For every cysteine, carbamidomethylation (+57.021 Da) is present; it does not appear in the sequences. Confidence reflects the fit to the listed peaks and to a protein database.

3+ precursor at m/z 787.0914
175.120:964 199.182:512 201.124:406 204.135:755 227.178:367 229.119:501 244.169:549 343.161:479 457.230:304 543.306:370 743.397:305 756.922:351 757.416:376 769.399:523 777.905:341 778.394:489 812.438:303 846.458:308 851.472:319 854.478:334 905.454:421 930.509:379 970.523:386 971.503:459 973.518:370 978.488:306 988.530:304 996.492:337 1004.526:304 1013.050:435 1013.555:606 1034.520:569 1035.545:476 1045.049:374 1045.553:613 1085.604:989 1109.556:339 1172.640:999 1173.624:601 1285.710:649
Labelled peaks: -
Top candidate: no confident match
Neutral mass: 2358.252 Da

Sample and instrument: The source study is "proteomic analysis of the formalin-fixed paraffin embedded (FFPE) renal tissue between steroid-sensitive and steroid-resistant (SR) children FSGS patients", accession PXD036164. Sample source (organism): Homo sapiens. Peptides were produced with trypsin as the protease. The instrument in this experiment was Q Exactive HF; ions were fragmented by HCD.